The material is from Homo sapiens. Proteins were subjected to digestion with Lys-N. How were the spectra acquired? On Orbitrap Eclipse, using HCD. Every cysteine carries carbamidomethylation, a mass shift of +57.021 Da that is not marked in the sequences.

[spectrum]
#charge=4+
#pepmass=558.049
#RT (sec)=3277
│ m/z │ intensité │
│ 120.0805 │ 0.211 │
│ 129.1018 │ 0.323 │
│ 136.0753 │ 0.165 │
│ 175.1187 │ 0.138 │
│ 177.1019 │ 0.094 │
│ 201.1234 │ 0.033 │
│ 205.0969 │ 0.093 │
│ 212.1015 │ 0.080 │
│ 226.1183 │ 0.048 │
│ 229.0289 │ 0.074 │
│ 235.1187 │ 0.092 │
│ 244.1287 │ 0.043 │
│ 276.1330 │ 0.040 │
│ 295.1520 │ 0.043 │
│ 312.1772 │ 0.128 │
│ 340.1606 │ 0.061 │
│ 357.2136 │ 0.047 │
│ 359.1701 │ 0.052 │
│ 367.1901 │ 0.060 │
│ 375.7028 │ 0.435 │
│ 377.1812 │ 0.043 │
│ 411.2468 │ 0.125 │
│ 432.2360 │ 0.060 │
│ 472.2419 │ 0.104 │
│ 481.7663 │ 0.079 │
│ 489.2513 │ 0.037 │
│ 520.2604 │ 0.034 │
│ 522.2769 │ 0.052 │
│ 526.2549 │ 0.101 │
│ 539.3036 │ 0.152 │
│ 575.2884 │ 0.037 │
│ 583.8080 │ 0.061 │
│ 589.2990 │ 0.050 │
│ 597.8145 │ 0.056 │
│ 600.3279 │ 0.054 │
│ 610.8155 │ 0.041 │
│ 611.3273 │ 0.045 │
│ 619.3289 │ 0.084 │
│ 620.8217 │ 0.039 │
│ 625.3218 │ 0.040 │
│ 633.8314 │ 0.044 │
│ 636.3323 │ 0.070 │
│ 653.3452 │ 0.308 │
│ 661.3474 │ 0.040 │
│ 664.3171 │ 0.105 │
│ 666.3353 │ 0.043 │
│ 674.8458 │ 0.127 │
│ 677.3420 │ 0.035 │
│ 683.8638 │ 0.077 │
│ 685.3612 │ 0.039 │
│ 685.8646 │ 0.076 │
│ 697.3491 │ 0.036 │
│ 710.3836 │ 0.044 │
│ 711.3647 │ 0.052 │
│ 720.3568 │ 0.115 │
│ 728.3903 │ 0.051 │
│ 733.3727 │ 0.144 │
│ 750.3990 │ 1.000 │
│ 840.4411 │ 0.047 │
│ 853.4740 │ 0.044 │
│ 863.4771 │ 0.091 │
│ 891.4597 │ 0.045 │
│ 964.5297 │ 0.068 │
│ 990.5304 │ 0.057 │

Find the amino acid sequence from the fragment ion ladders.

Since the precursor at m/z 558.049 has charge 4+, its neutral mass is 2228.167 Da.

y series (read from the C-terminus; start 19.018, water plus a proton):
y1 175.1187: +156.1009 = R
y2 312.1772: +137.0585 = H
y3 411.2468: +99.0696 = V
y4 539.3036: +128.0568 = Q
y5 653.3452: +114.0416 = N
y6 750.3990: +97.0538 = P
y7 863.4771: +113.0781 = L/I
y8 964.5297: +101.0526 = T
From the last y ion to the whole peptide (MH+): 1264.64 = an open gap

Reading the b ions from the N-terminus, with a proton (1.007) as the start:
b2 244.1287: +243.1214 = possibly D + K, or R + S
b3 357.2136: +113.0849 = L/I
b4 472.2419: +115.0283 = D
b5 600.3279: +128.0860 = K
b6 728.3903: +128.0624 = Q
b7 891.4597: +163.0694 = Y
b8 990.5304: +99.0707 = V

b 990.5304 plus y 964.5297 differs from the neutral mass plus two protons by 275.12 = possibly F + Q, or K + M(+15.99)

From these steps alone: [243.1214 Da]LDKQYV[275.12 Da]TLPNQVHR. L stands for leucine or isoleucine, which have the same mass.

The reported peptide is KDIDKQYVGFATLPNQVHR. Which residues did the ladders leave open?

KD weighs 243.122, for the gap of 243.1214.
GFA weighs 275.127, for the gap of 275.12.
Total: 2228.170 Da calculated, 2228.167 Da from the precursor.

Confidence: 0.99
Fragment assignments:
- imm. F, 120.0805
- imm. Y, 136.0753
- y1+, 175.1187
- GF-CO internal, 177.1019
- GF internal, 205.0969
- PN internal, 212.1015
- b2-H2O+, 226.1183
- b2+, 244.1287
- GFA internal, 276.1330
- y2-NH3+, 295.1520
- y2+, 312.1772
- PNQ internal, 340.1606
- b3+, 357.2136
- y6-NH3++, 367.1901
- y6++, 375.7028
- GFAT internal, 377.1812
- y3+, 411.2468
- b4+, 472.2419
- y4-NH3+, 522.2769
- y4+, 539.3036
- b10-NH3++, 589.2990
- b10++, 597.8145
- b5+, 600.3279
- y11-H2O++, 611.3273
- y5+, 653.3452
- y12-NH3++, 661.3474
- b12-H2O++, 674.8458
- b12++, 683.8638
- b6-H2O+, 710.3836
- b6-NH3+, 711.3647
- b6+, 728.3903
- y6-NH3+, 733.3727
- y6+, 750.3990
- y7+, 863.4771
- b7+, 891.4597
- y8+, 964.5297
- b8+, 990.5304